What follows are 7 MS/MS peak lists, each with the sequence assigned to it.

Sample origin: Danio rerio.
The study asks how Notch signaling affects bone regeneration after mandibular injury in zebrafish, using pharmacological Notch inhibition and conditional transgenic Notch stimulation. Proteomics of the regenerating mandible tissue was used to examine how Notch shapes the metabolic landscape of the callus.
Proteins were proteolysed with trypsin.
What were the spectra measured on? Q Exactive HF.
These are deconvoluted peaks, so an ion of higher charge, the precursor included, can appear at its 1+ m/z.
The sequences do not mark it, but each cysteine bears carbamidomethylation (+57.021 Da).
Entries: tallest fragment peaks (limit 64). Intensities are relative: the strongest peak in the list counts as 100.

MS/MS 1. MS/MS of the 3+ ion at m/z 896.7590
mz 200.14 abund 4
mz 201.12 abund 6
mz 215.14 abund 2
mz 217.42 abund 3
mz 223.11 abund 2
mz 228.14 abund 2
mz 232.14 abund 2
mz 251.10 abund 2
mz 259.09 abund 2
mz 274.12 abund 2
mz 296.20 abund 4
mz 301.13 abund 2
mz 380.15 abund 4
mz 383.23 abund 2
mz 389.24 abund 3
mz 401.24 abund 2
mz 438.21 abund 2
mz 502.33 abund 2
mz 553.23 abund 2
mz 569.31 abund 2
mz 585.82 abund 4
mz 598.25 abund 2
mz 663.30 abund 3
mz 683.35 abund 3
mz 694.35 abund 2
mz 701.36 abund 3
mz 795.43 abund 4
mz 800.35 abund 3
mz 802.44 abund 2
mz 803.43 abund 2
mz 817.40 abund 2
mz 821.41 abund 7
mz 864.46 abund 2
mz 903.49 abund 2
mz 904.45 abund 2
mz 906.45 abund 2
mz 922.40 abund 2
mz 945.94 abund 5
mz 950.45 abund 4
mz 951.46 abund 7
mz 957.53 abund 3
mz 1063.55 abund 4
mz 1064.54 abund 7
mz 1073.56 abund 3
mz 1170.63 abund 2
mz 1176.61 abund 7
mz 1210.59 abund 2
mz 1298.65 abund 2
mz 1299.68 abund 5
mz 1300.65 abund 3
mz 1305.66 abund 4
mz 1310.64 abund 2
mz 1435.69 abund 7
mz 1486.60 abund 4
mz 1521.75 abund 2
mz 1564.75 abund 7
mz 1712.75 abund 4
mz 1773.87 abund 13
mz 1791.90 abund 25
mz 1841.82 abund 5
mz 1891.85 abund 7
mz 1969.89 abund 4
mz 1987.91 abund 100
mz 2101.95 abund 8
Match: VTLSWNPPENDGCSEVTHYILEK
How sure: 0.90
Assigned peaks: b2 = 201.12 | internal-TL = 215.14 | internal-SW = 274.12 | b3-H2O = 296.20 | internal-WN = 301.13 | b4-H2O = 383.23 | y3 = 389.24 | b4 = 401.24 | y4 = 502.33 | internal-PPEND = 553.23 | b5-H2O = 569.31 | b6-H2O = 683.35 | b6 = 701.36 | y6 = 802.44 | y7 = 903.49 | y16++ = 945.94 | y12 = 1435.69 | y17-H2O = 1969.89 | y17 = 1987.91 | y18 = 2101.95

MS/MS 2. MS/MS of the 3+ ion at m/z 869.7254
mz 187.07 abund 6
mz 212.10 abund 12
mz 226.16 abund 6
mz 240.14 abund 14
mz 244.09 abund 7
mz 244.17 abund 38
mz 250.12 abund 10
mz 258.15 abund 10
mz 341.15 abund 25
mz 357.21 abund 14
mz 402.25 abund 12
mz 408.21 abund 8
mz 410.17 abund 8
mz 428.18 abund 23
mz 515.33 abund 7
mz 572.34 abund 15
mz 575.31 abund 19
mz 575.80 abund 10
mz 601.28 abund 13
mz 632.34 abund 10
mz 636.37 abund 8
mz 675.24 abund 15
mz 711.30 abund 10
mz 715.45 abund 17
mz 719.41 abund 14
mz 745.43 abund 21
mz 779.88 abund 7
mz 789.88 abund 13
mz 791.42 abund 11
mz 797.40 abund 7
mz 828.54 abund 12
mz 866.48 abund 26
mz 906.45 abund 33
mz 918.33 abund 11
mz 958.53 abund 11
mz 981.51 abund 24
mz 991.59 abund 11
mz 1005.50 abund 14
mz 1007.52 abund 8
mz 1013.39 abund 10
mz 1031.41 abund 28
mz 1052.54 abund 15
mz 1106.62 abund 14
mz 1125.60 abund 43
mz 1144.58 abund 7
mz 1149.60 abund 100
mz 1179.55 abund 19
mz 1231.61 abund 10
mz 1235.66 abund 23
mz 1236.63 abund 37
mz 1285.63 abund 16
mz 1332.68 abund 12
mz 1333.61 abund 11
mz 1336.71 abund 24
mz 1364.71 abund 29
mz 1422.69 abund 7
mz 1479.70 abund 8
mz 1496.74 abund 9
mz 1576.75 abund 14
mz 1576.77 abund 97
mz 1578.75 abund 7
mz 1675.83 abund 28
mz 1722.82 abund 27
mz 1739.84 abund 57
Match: ADECAGAADGLPGGESPADFFSQLPK
How sure: 0.99
Assigned peaks: b2 = 187.07 | internal-PGG = 212.10 | y2-H2O = 226.16 | internal-ADG = 244.09 | y2 = 244.17 | internal-PGGE = 341.15 | internal-DFF = 410.17 | internal-PGGES = 428.18 | y5 = 572.34 | y10++ = 575.31 | b7 = 675.24 | y6 = 719.41 | y15-H2O++ = 779.88 | y7 = 866.48 | b10 = 918.33 | y8 = 981.51 | b11-H2O = 1013.39 | b11 = 1031.41 | y9 = 1052.54 | y10 = 1149.60 | y11 = 1236.63 | y13 = 1422.69 | y15 = 1576.77

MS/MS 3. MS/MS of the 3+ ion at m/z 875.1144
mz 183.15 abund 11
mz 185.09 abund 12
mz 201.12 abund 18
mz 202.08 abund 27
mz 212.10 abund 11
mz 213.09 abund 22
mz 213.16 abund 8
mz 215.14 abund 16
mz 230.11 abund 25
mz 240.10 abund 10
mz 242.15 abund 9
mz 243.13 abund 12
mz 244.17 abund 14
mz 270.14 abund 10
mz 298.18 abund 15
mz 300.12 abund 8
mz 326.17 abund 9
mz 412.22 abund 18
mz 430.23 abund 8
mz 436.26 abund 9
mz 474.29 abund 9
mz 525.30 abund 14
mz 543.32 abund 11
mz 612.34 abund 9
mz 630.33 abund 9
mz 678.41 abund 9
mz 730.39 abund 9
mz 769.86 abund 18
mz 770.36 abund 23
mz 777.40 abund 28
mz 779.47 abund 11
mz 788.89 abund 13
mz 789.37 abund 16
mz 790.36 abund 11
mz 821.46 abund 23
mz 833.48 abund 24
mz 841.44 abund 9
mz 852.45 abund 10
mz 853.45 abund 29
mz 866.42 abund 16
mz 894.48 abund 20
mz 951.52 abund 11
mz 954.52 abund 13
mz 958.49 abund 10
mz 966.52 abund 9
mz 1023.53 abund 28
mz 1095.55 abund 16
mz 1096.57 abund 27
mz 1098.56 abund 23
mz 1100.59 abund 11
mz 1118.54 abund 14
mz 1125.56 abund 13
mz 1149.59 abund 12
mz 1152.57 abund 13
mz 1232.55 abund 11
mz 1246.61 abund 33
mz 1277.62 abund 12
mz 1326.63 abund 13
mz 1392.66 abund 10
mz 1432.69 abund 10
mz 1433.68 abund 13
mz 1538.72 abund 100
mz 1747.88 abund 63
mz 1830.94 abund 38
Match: AASSIISLQTLPDSSEEDTATFLVK
How sure: 0.90
Assigned peaks: b3-H2O = 212.10 | b3 = 230.11 | internal-PDS = 300.12 | internal-LPD = 326.17 | b5-H2O = 412.22 | b5 = 430.23 | b6-H2O = 525.30 | b6 = 543.32 | b7-H2O = 612.34 | y6 = 678.41 | y14++ = 769.86 | y14++ isotope = 770.36 | y7 = 779.47 | y8 = 894.48 | b10-H2O = 954.52 | y9 = 1023.53 | y10 = 1152.57 | y12 = 1326.63 | y14 = 1538.72

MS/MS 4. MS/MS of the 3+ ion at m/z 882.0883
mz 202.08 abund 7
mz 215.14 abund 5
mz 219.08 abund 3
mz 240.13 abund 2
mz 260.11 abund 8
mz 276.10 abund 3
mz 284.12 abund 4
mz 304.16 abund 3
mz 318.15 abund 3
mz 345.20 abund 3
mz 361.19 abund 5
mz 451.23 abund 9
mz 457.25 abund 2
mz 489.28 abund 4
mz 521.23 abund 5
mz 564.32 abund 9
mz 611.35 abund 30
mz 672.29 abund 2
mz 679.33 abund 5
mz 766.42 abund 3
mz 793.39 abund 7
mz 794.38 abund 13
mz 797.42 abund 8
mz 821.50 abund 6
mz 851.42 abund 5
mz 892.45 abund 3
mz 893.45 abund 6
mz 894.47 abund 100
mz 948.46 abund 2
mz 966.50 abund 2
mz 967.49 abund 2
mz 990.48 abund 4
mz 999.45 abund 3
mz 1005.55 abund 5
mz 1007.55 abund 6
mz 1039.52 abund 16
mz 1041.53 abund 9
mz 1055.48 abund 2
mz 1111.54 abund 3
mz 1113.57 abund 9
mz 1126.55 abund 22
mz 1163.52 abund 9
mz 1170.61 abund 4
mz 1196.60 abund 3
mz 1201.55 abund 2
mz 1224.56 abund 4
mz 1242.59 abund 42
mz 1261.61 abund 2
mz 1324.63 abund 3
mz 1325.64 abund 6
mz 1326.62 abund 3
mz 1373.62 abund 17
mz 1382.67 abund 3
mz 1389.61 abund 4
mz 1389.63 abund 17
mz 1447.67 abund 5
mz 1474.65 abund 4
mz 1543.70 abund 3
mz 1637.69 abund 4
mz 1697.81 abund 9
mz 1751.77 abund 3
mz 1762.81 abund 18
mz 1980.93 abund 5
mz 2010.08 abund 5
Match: ELSGPGFDHNFCLYLPGEPPLER
How sure: 0.90
Assigned peaks: a2 = 215.14 | internal-PGE = 284.12 | y2 = 304.16 | y5 = 611.35 | b12-H2O++ = 672.29 | y7 = 797.42 | y8 = 894.47 | y9 = 1007.55 | y10 = 1170.61 | b11 = 1201.55 | b13 = 1474.65 | b14 = 1637.69

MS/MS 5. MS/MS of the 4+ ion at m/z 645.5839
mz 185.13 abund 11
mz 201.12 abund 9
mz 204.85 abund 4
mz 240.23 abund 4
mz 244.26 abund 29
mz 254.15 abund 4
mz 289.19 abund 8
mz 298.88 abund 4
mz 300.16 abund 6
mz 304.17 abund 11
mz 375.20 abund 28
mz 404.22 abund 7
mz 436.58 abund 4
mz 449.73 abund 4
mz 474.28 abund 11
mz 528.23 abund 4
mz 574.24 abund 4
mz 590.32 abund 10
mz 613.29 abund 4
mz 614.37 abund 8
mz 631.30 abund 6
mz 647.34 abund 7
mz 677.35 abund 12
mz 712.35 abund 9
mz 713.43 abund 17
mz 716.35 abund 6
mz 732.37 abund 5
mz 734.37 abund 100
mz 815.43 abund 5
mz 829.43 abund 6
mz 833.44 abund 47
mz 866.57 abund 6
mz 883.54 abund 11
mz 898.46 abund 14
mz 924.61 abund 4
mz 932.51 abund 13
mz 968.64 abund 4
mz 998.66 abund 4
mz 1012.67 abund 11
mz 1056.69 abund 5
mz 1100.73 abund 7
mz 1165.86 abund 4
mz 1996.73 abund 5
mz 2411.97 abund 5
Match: ALSEETVVSVLSTMAEVVGSSVDAAK
How sure: 0.90
Assigned peaks: b2 = 185.13 | y2-NH3 = 201.12 | b3-H2O = 254.15 | y3 = 289.19 | internal-AEV = 300.16 | y4 = 404.22 | y6 = 590.32 | b6-H2O = 613.29 | b6 = 631.30 | y7 = 677.35 | b7-H2O = 712.35 | y8 = 734.37 | y9-H2O = 815.43 | b8 = 829.43 | y9 = 833.44 | b9-H2O = 898.46 | y10 = 932.51

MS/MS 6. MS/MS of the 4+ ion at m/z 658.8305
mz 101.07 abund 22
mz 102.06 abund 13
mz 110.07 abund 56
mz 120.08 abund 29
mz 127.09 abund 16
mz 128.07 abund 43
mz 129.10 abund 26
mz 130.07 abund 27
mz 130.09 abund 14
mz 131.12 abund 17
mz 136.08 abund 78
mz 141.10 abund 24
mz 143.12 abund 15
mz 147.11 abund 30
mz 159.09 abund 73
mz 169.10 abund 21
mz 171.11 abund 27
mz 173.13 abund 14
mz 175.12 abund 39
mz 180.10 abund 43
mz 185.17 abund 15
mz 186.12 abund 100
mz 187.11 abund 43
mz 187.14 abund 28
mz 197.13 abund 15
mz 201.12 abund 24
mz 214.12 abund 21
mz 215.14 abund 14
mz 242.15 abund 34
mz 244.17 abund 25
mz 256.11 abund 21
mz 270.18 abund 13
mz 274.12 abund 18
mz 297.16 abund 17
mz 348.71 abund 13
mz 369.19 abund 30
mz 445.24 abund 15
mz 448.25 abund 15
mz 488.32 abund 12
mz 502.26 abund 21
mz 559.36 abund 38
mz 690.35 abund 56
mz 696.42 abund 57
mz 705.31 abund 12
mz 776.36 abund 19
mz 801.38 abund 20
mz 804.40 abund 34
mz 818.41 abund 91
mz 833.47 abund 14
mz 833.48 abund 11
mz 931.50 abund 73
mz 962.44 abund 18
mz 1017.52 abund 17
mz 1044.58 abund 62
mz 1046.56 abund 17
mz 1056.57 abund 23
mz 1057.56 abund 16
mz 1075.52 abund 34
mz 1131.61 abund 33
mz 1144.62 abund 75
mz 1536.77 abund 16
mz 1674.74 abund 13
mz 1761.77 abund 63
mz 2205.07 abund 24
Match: NVTIWGNHSSTQYPDVHHAIVTR
How sure: 0.90
Assigned peaks: imm Q = 101.07 | imm H = 110.07 | imm Y = 136.08 | imm W = 159.09 | y1 = 175.12 | a2 = 186.12 | b2 = 214.12 | b3-H2O = 297.16 | y6++ = 348.71 | y4 = 488.32 | y5 = 559.36 | y6 = 696.42 | y7 = 833.47 | y10 = 1144.62 | y19 = 2205.07

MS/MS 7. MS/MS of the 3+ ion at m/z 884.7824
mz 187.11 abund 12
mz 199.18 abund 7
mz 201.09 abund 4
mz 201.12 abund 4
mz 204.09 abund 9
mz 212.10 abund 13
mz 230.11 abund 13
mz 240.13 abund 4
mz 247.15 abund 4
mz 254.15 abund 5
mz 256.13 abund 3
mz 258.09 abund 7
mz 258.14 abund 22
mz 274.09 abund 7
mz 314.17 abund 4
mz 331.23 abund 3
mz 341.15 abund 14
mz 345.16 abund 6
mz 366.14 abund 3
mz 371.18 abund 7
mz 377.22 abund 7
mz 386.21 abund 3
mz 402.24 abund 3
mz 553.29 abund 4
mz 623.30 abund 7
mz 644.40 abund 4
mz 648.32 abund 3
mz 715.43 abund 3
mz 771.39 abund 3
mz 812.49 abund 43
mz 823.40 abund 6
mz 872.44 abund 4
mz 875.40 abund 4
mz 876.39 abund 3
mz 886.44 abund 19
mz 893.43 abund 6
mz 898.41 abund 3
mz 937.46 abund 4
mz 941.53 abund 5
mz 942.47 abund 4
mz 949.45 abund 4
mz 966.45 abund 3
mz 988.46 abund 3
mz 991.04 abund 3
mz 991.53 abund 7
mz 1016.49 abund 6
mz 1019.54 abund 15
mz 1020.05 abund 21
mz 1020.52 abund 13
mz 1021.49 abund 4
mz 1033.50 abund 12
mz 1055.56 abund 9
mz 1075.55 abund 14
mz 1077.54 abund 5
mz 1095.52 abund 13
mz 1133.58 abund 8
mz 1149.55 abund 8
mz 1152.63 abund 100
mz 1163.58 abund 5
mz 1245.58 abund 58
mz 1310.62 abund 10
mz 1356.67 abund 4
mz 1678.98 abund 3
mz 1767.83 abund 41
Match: SVAFPCISTGIYGFPNEPAAEIALK
How sure: 0.90
Assigned peaks: b2 = 187.11 | b3-H2O = 240.13 | b3 = 258.14 | internal-AEI = 314.17 | y3 = 331.23 | internal-PNE = 341.15 | internal-PCI = 371.18 | y6 = 644.40 | y7 = 715.43 | y8 = 812.49 | y9 = 941.53 | y11 = 1152.63